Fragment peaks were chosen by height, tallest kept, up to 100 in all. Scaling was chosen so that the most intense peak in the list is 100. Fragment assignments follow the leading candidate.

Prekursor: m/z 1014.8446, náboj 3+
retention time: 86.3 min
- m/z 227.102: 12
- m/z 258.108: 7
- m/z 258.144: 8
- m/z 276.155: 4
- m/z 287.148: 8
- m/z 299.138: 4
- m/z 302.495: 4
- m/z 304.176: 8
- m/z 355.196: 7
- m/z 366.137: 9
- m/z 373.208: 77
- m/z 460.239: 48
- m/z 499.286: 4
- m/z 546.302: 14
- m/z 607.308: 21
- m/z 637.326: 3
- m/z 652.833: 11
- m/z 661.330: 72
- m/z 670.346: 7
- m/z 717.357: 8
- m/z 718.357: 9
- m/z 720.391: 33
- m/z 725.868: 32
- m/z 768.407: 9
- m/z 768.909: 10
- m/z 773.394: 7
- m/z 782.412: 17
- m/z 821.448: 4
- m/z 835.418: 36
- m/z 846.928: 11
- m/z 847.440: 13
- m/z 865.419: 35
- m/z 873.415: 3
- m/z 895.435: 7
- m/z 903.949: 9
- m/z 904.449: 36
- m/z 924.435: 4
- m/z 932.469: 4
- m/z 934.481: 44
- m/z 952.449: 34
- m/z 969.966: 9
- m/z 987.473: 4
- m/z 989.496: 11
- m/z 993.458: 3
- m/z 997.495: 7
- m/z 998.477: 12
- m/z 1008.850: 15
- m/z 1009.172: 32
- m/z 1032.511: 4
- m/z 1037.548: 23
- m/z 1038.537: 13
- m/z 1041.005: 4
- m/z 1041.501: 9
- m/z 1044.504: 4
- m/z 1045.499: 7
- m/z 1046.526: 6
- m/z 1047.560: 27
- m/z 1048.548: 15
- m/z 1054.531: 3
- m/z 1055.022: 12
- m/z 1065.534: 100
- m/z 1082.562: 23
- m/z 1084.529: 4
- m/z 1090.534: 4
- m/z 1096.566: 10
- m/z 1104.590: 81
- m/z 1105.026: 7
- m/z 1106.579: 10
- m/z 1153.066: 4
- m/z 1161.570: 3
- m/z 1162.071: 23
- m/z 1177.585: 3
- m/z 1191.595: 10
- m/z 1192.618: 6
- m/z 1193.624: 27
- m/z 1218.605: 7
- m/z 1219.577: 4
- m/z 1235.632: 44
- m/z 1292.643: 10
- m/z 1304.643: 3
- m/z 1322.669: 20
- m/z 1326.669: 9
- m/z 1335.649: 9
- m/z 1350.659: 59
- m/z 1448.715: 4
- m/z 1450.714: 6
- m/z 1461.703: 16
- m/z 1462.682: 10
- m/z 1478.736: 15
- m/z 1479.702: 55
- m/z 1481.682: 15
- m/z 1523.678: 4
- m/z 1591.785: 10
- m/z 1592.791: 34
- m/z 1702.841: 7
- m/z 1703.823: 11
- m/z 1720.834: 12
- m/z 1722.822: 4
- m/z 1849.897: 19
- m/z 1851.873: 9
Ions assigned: 227.10 = int PE; 258.11 = int EQ; 258.14 = y2-H2O+; 276.16 = y2+; 287.15 = b2-NH3+; 304.18 = b2+; 355.20 = y3-H2O+; 373.21 = y3+; 460.24 = y4+; 499.29 = int LKEQ; 546.30 = b4+; 607.31 = y5+; 652.83 = b11-H2O++; 661.33 = b5+; 717.36 = b12-NH3++; 718.36 = b6+; 720.39 = y6+; 725.87 = b12++; 782.41 = b13++; 835.42 = y7+; 846.93 = b14++; 865.42 = b7+; 895.44 = b15-H2O++; 904.45 = b15++; 934.48 = y8+; 952.45 = b8+; 969.97 = b16++; 989.50 = y17++; 998.48 = b17++; 1009.17 = prec-NH3+++; 1047.56 = y9+; 1055.02 = b18++; 1065.53 = b9+; 1104.59 = y10+; 1153.07 = b20-H2O++; 1162.07 = b20++; 1191.60 = y21++; 1193.62 = b10+; 1218.61 = b21++; 1235.63 = y11+; 1322.67 = b11+; 1335.65 = b23++; 1350.66 = y12+; 1448.72 = b25++; 1461.70 = y13-H2O+; 1462.68 = y13-NH3+; 1479.70 = y13+; 1592.79 = y14+; 1702.84 = y15-H2O+; 1703.82 = y15-NH3+; 1720.83 = y15+; 1849.90 = y16+
Suggested sequence: FRIEDGFSLKEQLQ(+0.98)DMGLVDLFSPEK
Confidence in the match: 0.99
Modified residues: deamidation on Q14; Intensity explained: 77%; Backbone bonds with an ion: 23 of 25; From protein: Antithrombin-III (SERPINC1, P01008); Residues: 355-380; Species: Homo sapiens; Neutral mass: 3041.512 Da

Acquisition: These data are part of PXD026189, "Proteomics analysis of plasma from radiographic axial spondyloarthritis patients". Source species: Homo sapiens. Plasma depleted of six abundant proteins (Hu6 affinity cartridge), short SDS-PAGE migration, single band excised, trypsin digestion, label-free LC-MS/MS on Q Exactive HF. Conditions of this sample: material: depleted plasma; treatment: adalimumab; clinical group: axial spondyloarthritis, non-responder. Enzyme used for proteolysis: trypsin. Tandem mass spectra were obtained on Q Exactive HF.